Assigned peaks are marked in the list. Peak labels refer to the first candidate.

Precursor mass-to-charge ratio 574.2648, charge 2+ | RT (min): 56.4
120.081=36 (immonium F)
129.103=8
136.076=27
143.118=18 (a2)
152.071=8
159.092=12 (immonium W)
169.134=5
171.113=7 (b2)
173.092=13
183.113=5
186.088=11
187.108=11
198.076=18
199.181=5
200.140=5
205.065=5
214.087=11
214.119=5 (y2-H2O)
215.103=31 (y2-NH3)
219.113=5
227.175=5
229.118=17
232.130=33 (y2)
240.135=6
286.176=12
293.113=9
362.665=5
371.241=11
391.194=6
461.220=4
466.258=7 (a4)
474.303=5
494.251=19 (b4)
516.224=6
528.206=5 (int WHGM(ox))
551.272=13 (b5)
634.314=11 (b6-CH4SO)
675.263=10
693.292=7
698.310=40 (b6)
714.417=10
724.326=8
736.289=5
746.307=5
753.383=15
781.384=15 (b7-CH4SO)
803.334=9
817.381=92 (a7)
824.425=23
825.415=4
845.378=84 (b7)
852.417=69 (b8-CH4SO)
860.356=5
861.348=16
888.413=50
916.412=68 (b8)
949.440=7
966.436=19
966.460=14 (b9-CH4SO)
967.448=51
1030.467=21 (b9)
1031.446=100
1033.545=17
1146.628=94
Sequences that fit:
  GLWHGM(ox)FANV, very strong, 99%
PTMs: oxidation on M6
Molecular formula: C53H74N14O13S
Precursor error: -11.3 ppm
Matched intensity: 47%
Bond coverage: 7 of 9
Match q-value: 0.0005
Organism: Homo sapiens
Neutral mass: 1146.515 Da
Order taken from the database: G1-L2, W3-H4

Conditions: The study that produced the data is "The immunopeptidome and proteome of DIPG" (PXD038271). The sample comes from Homo sapiens. Conditions of this sample: strain: SU-DIPG35; material: cultured cells; health: diffuse intrinsic pontine glioma; medium: tumor stem medium; extract: HLA-A2 peptide pull-down (BB7.2); method: Q Exactive Plus, nanoLC-MS/MS DDA. Take into account that no protease digestion was applied to these peptides.